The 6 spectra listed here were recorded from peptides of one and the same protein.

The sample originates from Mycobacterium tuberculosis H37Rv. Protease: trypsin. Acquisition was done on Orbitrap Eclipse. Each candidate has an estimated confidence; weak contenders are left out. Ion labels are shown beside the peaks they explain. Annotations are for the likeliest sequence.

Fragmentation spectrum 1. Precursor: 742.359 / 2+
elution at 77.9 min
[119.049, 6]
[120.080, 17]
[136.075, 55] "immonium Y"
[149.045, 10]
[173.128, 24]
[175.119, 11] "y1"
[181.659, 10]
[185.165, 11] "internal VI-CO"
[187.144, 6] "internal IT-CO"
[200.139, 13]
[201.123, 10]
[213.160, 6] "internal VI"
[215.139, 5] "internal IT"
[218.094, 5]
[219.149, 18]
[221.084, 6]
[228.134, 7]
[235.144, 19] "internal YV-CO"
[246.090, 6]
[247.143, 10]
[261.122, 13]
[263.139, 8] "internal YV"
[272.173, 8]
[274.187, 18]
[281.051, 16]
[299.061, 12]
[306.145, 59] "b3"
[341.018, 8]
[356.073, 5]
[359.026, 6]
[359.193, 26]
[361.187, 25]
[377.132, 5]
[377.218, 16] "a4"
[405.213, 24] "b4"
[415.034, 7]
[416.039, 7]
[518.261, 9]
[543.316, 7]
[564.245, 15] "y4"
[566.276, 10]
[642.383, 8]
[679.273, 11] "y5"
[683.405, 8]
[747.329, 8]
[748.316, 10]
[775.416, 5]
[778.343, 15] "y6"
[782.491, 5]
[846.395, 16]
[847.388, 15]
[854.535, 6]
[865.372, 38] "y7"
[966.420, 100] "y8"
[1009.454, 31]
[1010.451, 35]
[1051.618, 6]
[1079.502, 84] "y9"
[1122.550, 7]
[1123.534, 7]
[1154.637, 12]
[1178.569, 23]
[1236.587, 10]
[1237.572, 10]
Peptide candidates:
- AAYVITSVDEEMR | 0.99

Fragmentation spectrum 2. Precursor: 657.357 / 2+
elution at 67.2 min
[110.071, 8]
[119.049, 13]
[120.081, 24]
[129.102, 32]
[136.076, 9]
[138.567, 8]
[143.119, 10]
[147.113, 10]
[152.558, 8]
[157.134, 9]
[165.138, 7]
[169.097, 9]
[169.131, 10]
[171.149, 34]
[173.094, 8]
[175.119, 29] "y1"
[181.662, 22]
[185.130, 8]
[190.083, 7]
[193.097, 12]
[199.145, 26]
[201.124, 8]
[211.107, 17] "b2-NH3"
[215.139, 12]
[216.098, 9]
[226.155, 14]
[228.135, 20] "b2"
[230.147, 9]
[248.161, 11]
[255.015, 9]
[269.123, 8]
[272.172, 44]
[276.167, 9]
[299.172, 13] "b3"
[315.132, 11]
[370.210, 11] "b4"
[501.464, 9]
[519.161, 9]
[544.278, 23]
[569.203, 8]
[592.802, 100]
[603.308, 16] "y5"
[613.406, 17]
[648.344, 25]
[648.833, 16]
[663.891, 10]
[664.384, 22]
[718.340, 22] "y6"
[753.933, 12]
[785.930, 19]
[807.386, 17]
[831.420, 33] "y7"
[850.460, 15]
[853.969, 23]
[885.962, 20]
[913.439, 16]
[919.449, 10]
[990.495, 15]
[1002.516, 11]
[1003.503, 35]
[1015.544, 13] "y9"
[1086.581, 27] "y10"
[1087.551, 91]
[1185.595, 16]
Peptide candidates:
- VQAAIIN(+0.98)DLAER | 0.99

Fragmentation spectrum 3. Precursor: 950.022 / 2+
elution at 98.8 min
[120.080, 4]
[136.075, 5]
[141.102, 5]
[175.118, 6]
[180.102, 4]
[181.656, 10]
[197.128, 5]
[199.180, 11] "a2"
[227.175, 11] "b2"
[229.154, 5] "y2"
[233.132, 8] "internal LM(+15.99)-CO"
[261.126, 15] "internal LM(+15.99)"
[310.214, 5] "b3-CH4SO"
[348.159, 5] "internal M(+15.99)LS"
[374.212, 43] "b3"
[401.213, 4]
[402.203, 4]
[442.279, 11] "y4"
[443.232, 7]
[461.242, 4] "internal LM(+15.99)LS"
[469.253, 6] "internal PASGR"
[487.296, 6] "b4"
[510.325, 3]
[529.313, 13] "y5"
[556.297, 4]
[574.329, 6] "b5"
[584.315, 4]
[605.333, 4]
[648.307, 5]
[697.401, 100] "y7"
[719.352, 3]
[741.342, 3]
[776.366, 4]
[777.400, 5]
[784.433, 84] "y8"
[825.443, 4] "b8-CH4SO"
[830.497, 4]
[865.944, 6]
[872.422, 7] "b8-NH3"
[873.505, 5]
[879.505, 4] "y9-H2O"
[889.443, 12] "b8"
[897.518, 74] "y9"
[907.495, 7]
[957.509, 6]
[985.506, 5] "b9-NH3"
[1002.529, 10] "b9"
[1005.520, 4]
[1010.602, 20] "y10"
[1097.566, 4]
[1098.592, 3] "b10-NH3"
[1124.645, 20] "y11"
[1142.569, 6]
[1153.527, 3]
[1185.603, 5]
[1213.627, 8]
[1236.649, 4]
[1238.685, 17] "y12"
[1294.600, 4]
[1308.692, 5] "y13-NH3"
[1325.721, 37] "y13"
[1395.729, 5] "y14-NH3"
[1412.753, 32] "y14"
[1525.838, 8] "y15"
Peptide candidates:
- ILM(+15.99)LSSNNILSPASGRPL | 0.99

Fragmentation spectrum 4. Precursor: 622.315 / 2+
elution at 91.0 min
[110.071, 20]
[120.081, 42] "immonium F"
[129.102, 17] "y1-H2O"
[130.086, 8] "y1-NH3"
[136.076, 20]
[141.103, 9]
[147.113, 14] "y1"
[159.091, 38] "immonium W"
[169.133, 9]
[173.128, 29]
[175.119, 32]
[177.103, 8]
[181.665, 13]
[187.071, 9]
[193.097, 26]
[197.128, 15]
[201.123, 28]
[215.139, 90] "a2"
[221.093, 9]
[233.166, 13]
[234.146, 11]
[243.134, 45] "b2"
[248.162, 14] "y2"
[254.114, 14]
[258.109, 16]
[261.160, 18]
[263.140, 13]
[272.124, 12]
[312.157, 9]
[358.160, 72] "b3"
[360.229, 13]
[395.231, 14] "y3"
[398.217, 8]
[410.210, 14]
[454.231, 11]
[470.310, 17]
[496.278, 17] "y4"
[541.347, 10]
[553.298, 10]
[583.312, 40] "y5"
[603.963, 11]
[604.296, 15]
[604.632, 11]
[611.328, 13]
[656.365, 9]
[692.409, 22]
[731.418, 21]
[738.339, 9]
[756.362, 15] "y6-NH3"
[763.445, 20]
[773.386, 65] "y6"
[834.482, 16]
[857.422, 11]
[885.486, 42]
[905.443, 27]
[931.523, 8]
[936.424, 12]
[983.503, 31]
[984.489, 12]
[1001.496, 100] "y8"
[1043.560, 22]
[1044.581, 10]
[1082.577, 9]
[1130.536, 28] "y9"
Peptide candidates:
- LEDIW(+3.99)STFTK | 0.90

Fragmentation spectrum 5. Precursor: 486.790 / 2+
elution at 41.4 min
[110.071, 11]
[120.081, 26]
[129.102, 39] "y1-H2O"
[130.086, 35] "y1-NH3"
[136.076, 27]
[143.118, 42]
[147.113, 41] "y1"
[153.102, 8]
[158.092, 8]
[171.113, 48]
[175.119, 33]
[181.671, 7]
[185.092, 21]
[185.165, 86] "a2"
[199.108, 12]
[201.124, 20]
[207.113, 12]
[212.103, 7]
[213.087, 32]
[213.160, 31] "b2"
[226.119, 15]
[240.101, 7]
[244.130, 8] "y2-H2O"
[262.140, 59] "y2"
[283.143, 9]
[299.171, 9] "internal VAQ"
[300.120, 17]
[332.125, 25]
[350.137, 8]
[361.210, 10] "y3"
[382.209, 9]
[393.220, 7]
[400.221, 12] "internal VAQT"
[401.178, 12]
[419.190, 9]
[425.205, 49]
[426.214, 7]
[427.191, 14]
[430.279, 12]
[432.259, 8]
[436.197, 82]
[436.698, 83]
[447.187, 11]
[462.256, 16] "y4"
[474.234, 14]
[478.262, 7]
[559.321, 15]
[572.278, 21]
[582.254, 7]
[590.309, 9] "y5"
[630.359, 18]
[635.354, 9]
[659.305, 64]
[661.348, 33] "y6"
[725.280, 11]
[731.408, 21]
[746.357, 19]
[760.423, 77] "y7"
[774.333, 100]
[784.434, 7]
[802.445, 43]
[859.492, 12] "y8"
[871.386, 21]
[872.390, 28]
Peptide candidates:
- IVVAQTVDK | 0.99

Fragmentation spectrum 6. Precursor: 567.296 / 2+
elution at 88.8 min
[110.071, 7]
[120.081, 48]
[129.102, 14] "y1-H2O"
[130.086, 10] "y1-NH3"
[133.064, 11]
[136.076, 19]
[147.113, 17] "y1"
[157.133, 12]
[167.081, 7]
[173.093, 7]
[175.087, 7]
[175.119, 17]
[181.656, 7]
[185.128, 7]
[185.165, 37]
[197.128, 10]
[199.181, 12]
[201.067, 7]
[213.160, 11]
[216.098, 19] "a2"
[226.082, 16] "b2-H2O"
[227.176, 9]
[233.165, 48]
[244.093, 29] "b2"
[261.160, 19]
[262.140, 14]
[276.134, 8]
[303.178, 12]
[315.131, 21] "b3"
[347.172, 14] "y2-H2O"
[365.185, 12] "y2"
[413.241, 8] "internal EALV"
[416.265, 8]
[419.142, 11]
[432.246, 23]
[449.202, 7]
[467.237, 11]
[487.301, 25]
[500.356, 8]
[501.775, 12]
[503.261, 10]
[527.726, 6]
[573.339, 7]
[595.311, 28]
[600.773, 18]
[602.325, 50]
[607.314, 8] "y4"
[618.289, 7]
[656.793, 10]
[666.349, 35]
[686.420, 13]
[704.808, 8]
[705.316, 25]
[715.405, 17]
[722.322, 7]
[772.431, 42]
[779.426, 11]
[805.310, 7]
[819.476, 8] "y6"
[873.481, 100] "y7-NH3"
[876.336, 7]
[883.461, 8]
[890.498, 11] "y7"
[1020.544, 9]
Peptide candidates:
- NEALVEIW(+31.99)K | 0.90

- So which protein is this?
  DNA-directed RNA polymerase subunit beta' (rpoC, P9WGY7).

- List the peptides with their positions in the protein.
  AAYVITSVDEEMR (132-144), LEDIWSTFTK (219-228), ILMLSSNNILSPASGRPL (557-574), VQAAIINDLAER (692-703), IVVAQTVDK (707-715), NEALVEIWK (771-779).

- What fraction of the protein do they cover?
  71 out of 1316 residues (5%).